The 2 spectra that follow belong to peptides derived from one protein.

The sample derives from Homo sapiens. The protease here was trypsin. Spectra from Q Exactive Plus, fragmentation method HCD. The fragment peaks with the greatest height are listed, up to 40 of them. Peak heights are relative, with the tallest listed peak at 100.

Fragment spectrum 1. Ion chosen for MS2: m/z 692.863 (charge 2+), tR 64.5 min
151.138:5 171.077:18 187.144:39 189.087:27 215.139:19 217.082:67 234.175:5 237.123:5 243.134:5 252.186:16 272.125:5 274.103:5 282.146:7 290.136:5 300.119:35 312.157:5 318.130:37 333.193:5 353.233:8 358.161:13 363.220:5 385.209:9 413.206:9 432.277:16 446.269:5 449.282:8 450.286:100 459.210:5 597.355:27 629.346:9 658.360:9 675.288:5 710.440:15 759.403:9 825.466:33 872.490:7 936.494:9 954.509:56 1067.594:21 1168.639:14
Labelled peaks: {"y1": 151.138, "y2": 252.186, "y3": 353.233, "y4": 450.286, "y5": 597.355, "y6": 710.440, "y7": 825.466, "y8": 954.509, "y9": 1067.594, "y10": 1168.639, "b2": 217.082, "b3": 318.130, "b6": 675.288, "y2-H2O": 234.175, "y4-H2O": 432.277, "y8-H2O": 936.494, "b3-H2O": 300.119, "b4-H2O": 413.206, "a2": 189.087, "a3": 290.136, "int. TL-CO": 187.144, "int. TL": 215.139, "int. LE": 243.134, "int. LED": 358.161, "int. DTLE": 459.210}
Proposed peptide: TDTLEDLFPTTK[+4.0251]
Confidence in the match: 0.99

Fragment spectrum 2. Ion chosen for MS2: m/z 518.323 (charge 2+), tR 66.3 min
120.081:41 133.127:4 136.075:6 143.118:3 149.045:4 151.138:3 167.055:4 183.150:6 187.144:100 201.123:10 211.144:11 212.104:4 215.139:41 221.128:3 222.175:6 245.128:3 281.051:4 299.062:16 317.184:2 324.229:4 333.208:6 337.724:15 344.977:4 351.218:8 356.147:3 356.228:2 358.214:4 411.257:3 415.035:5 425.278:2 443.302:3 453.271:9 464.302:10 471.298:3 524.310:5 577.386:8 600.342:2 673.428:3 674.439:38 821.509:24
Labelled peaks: {"y1": 151.138, "y2": 222.175, "y3": 351.218, "y4": 464.302, "y5": 577.386, "y6": 674.439, "y6++": 337.724, "y7": 821.509, "y7++": 411.257, "b2": 215.139, "y1-H2O": 133.127, "y3-H2O": 333.208, "a2": 187.144, "int. PL-CO": 183.150, "int. PL": 211.144, "int. FP": 245.128, "int. PLI": 324.229, "int. LFP": 358.214, "int. PLIE": 453.271, "int. LFPL": 471.298, "int. PLIEA": 524.310, "F immonium": 120.081}
Proposed peptide: TLFPLIEAK[+4.0251]
Confidence in the match: 0.99

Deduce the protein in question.
X-ray repair cross-complementing protein 5 (XRCC5, P13010).

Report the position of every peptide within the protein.
TDTLEDLFPTTK (470-481), TLFPLIEAK (535-543).

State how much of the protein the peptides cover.
They cover 3% of the protein, 21 of its 732 residues.